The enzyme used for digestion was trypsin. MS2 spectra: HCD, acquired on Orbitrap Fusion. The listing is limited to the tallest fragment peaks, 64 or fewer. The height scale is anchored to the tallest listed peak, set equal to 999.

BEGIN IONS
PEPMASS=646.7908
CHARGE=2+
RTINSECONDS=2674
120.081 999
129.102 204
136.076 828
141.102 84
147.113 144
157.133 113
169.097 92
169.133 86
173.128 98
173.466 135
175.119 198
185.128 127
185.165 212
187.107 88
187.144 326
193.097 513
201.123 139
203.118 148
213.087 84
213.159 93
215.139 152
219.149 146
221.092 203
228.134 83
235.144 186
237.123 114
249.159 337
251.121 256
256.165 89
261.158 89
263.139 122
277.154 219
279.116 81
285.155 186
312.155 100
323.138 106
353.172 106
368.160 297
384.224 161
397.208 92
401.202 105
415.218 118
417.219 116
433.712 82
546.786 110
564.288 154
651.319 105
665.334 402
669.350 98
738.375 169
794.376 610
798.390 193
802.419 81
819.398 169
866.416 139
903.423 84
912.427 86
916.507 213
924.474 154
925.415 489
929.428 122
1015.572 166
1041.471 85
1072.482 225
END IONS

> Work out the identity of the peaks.
y1 175.12 | y3 417.22 | y4 564.29 | y5 665.33 | y6 794.38 | y7 925.42 | y8 1072.48 | b2 221.09 | b3 368.16 | a2 193.10 | int. FM-28 251.12 | int. FM 279.12 | F immonium 120.08 | Y immonium 136.08

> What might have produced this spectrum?
  GYFMETFNQR	99%